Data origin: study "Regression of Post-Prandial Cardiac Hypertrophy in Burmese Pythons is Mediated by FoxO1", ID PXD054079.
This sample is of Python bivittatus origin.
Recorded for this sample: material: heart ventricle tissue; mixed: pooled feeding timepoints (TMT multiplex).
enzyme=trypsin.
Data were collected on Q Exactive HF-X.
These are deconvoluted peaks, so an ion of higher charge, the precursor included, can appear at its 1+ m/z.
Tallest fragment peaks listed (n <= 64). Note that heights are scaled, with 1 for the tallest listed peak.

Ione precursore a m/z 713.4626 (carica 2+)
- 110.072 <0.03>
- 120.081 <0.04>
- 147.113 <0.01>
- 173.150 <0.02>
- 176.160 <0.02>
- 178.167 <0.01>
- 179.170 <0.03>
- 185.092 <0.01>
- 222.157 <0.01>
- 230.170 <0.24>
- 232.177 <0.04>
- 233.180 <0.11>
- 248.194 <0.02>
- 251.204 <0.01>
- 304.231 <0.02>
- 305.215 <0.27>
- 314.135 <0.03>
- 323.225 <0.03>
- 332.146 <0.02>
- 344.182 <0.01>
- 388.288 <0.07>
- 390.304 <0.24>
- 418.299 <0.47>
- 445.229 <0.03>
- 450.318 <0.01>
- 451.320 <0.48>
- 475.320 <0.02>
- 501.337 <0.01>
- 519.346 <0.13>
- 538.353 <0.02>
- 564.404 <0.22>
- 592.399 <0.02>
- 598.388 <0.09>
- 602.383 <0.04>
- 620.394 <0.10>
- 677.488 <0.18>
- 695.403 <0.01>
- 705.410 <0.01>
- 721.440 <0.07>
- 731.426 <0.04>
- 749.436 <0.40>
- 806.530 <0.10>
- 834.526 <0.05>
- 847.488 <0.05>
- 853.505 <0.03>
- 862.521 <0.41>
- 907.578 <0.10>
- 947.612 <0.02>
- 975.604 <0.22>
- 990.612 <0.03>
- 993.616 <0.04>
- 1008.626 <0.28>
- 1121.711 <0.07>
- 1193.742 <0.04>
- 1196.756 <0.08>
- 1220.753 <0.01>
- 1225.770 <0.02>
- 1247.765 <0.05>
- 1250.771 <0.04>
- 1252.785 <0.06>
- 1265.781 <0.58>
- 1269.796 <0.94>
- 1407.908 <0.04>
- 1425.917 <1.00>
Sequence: [+304.2071]-ITTELLK[+304.2071] (favoured, 80%); [+304.2071]-ITTEILK[+304.2071] (outside chance, 15%)
Fragment ions for the leading candidate: 305.215 tag ion, 314.135 int TTE-H2O, 332.146 int TTE, 344.182 int TEL, 390.304 a1, 418.299 b1, 445.229 int TTEL, 451.320 y1, 501.337 b2-H2O, 519.346 b2, 564.404 y2, 592.399 a3, 602.383 b3-H2O, 620.394 b3, 677.488 y3, 721.440 a4, 731.426 b4-H2O, 749.436 b4, 806.530 y4, 834.526 a5, 862.521 b5, 907.578 y5, 947.612 a6, 975.604 b6, 990.612 y6-H2O, 1008.626 y6, 1425.917 parent